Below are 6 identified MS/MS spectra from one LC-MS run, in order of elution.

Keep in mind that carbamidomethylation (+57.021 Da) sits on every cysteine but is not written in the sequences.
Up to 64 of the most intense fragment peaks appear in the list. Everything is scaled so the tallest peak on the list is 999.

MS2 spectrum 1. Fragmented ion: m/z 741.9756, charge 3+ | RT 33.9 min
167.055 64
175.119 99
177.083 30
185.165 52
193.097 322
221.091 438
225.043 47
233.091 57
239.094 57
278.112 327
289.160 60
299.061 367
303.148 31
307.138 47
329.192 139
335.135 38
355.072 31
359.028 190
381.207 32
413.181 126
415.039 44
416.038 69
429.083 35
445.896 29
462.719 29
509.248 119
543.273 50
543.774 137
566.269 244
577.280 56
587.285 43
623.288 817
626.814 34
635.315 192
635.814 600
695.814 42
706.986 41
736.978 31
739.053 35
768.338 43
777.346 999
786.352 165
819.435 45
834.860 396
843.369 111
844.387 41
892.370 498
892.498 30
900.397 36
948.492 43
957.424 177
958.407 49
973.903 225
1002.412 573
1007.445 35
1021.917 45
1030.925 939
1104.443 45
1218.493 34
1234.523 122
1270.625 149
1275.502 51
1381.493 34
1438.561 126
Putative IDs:
#1 YGGYDDYRGGYGGGYGGGYGGR - 0.99
Ion assignments: 175.119 = y1 +R, 289.160 = y3 +GG, 509.248 = y5 +GY, 566.269 = y6 +G, 623.288 = y7 +G, 786.352 = y8 +Y, 843.369 = y9 +G, 900.397 = y10 +G, 957.424 = y11 +G, 1234.523 = y14 +GGY, 695.814 = y15^2 +R, 777.346 = y16^2 +Y, 834.860 = y17^2 +D, 892.370 = y18^2 +D, 973.903 = y19^2 +Y, 1002.412 = y20^2 +G, 1030.925 = y21^2 +G, 221.091 = b2 +YG, 278.112 = b3 +G, 1104.443 = b10, 1438.561 = b14, 1021.917 = y21-H2O^2, 193.097 = a2, 335.135 = internal GGYG

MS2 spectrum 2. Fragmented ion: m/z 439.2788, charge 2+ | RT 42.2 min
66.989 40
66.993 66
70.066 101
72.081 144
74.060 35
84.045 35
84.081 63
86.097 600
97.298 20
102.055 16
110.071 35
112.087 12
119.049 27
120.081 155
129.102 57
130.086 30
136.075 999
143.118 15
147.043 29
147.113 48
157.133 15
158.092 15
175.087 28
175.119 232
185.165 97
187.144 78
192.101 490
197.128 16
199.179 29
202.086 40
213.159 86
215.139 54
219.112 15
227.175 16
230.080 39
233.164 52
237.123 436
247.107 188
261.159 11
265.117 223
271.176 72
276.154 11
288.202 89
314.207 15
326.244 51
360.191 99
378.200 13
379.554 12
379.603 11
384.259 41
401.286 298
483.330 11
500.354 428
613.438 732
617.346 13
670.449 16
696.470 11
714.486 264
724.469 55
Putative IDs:
#1 YTLVLIR - 0.99
Ion assignments: 175.119 = y1 +R, 288.202 = y2 +I, 401.286 = y3 +L, 500.354 = y4 +V, 613.438 = y5 +L, 714.486 = y6 +T, 265.117 = b2 +YT, 378.200 = b3 +L, 158.092 = y1-NH3, 271.176 = y2-NH3, 384.259 = y3-NH3, 483.330 = y4-NH3, 696.470 = y6-H2O, 247.107 = b2-H2O, 360.191 = b3-H2O, 237.123 = a2, 185.165 = internal LV-CO, 187.144 = internal TL-CO, 197.128 = internal TL-H2O, 199.179 = internal LI-CO, 213.159 = internal LV, 215.139 = internal TL, 227.175 = internal LI, 314.207 = internal TLV, 326.244 = internal LVL, 72.081 = V immonium, 74.060 = T immonium, 86.097 = L/I immonium, 112.087 = R-NH3 immonium, 136.075 = Y immonium

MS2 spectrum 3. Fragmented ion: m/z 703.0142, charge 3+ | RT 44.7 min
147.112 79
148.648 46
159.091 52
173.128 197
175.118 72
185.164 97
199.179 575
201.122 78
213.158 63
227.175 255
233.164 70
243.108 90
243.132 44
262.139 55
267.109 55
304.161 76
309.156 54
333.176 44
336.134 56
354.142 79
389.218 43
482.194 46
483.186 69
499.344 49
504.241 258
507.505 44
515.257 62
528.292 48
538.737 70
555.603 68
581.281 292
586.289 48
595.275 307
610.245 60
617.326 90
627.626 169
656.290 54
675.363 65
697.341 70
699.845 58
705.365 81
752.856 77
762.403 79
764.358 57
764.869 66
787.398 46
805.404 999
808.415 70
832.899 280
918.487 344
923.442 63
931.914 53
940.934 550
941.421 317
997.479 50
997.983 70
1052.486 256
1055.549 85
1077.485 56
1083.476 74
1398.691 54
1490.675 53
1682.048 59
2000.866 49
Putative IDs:
#1 ILSEHEVEDHLTSIAERE - 0.99
Ion assignments: 304.161 = y2 +RE, 504.241 = y4 +AE, 617.326 = y5 +I, 805.404 = y7 +TS, 918.487 = y8 +L, 1055.549 = y9 +H, 1398.691 = y12 +VED, 699.845 = y12^2, 764.358 = y13^2 +E, 832.899 = y14^2 +H, 940.934 = y16^2 +SE, 627.626 = y16^3, 997.479 = y17^2 +L, 227.175 = b2 +IL, 808.415 = b7, 1052.486 = b9 +ED, 595.275 = b10^2 +H, 787.398 = y7-H2O, 199.179 = a2, 697.341 = precursor-NH3^3, 173.128 = internal LS-CO, 201.122 = internal LS, 267.109 = internal EH, 354.142 = internal SEH, 483.186 = internal SEHE, 997.983 = y17^2+i

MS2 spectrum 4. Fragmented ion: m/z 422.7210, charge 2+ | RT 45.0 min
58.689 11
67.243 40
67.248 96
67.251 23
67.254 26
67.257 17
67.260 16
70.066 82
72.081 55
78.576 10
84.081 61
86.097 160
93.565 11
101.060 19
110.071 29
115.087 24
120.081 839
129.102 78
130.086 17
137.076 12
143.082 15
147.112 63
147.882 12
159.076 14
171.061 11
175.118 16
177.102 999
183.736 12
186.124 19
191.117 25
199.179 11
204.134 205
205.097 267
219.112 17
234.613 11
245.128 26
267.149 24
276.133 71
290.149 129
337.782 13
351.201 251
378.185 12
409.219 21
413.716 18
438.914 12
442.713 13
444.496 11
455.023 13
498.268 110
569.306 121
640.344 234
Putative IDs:
#1 GFAAFFGK - 0.99
Ion assignments: 147.112 = y1 +K, 204.134 = y2 +G, 351.201 = y3 +F, 498.268 = y4 +F, 569.306 = y5 +A, 640.344 = y6 +A, 205.097 = b2 +GF, 276.133 = b3 +A, 129.102 = y1-H2O, 130.086 = y1-NH3, 186.124 = y2-H2O, 177.102 = a2, 413.716 = precursor-H2O^2, 115.087 = internal AA-CO, 143.082 = internal AA, 191.117 = internal FA-CO, 219.112 = internal FA, 290.149 = internal FAA, 84.081 = K-NH3 immonium, 120.081 = F immonium

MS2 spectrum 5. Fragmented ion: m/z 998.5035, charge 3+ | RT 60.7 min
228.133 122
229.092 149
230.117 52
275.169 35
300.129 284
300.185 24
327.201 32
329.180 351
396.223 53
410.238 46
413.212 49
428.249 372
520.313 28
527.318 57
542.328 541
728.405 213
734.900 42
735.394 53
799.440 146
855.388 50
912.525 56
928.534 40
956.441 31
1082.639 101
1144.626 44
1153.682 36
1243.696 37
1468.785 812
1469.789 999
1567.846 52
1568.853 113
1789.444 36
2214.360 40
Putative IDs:
#1 NNAIVGNIGHFDNEVDMAGLLAWPGIQK - 0.90
Ion assignments: 275.169 = y2 +QK, 542.328 = y5 +PGI, 728.405 = y6 +W, 799.440 = y7 +A, 912.525 = y8 +L, 1082.639 = y10 +GL, 229.092 = b2 +NN, 300.129 = b3 +A, 413.212 = b4 +I, 855.388 = b16^2, 956.441 = b18^2 +MA, 428.249 = y4-NH3, 228.133 = internal NI, 396.223 = internal PGIQ
Further peaks fit a co-eluting peptide: TVQVVPQVTDAIQAWIAR [z=2] - 329.180 = b3, 527.318 = b5, 928.534 = y8, 1468.785 = y13, 1567.846 = y14

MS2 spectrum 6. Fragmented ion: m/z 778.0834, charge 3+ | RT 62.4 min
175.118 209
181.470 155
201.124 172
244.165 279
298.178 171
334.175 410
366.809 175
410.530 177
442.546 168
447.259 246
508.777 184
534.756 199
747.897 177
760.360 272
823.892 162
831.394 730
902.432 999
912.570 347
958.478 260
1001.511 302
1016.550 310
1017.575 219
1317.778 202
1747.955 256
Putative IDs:
#1 AVYLIGYPAAGLAAVAAYSYATR - 0.90
Ion assignments: 175.118 = y1 +R, 760.360 = y6, 831.394 = y7 +A, 902.432 = y8 +A, 1001.511 = y9 +V, 334.175 = b3 +AVY, 447.259 = b4 +L

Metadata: The sample was obtained from Toxoplasma gondii GT1. Toxoplasma gondii tachyzoites with the rhoptry kinase RON13 knocked down were compared with parental parasites. RON4 was immunoprecipitated and analysed by mass spectrometry to study the RON complex. The study aims to show how RON13 affects phosphorylation and invasion. RON4 immunoprecipitate run into SDS-PAGE gel, in-gel trypsin digestion, nanoLC (Easy nLC 1000, C18) on Q Exactive Plus Orbitrap. The protein sample was treated with trypsin for digestion. Tandem mass spectra were obtained on Q Exactive Plus.